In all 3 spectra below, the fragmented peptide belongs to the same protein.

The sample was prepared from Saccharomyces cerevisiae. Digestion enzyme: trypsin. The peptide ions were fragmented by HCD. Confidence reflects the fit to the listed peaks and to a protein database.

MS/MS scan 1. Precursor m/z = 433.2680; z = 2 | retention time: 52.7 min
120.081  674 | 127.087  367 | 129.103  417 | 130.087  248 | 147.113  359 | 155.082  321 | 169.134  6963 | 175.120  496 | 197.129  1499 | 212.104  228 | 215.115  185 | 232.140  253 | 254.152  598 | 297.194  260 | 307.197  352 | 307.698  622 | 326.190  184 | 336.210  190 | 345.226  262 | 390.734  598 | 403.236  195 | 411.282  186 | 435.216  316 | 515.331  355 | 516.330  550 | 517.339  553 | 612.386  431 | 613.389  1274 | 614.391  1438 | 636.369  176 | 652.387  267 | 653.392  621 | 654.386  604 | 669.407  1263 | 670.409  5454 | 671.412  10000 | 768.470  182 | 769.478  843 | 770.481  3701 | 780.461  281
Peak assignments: 175.120: y1+, 232.140: y2+, 345.226: y3+, 515.331: y5+, 612.386: y6+, 669.407: y7+, 768.470: y8+, 197.129: b2+, 254.152: b3+, 215.115: y2-NH3+, 652.387: y7-NH3+, 169.134: a2+, 212.104: internal GPG
Peptide candidates:
1. PVGPGLLGR: 0.99

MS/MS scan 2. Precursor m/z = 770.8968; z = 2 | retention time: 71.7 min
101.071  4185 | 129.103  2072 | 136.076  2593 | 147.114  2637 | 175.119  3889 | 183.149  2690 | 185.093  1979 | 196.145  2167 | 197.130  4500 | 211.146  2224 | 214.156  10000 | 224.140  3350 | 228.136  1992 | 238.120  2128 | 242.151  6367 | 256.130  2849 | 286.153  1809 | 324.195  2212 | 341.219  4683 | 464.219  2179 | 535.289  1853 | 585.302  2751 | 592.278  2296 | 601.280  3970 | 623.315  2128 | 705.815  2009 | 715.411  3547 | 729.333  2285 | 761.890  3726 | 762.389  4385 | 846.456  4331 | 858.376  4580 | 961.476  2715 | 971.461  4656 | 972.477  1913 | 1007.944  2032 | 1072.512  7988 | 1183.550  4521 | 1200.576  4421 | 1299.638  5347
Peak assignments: 147.114: y1+, 464.219: y4+, 601.280: y5+, 729.333: y6+, 858.376: y7+, 971.461: y8+, 1072.512: y9+, 1200.576: y10+, 1299.638: y11+, 242.151: b2+, 341.219: b3+, 129.103: y1-H2O+, 1183.550: y10-NH3+, 592.278: y10-NH3++, 224.140: b2-H2O+, 324.195: b3-NH3+, 623.315: b11-H2O++, 101.071: a1+, 214.156: a2+, 761.890: precursor-H2O++, 762.389: precursor-NH3++, 228.136: internal VQ
Peptide candidates:
1. QLVQTLEQHDAMK: 0.99

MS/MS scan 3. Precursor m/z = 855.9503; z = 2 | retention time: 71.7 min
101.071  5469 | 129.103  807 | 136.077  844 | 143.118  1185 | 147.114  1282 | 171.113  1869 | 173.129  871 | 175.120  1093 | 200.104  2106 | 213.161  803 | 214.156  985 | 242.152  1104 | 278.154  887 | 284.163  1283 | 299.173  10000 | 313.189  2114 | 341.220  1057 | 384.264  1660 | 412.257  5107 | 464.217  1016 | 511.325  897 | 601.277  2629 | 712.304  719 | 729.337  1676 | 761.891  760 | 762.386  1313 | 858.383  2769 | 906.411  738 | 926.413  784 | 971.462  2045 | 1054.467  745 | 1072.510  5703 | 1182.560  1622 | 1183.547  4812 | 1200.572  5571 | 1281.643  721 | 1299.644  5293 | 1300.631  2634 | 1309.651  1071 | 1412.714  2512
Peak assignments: 147.114: y1+, 278.154: y2+, 464.217: y4+, 601.277: y5+, 729.337: y6+, 858.383: y7+, 971.462: y8+, 1072.510: y9+, 1200.572: y10+, 1299.644: y11+, 1412.714: y12+, 171.113: b2+, 299.173: b3+, 412.257: b4+, 511.325: b5+, 129.103: y1-H2O+, 712.304: y6-NH3+, 1182.560: y10-H2O+, 1183.547: y10-NH3+, 1281.643: y11-H2O+, 761.891: y13-H2O++, 762.386: y13-NH3++, 143.118: a2+, 384.264: a4+, 200.104: internal AQ, 213.161: internal LV, 214.156: internal QL-CO, 242.152: internal QL, 313.189: internal AQL, 341.220: internal QLV, 101.071: Q immonium
Peptide candidates:
1. VAQLVQTLEQHDAMK: 0.99

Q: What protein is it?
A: ATP synthase subunit alpha, mitochondrial (ATP1, P07251).

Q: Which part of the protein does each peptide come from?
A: PVGPGLLGR (135-143), VAQLVQTLEQHDAMK (250-264), QLVQTLEQHDAMK (252-264).

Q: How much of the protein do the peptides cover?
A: 24 of 545 residues (4%).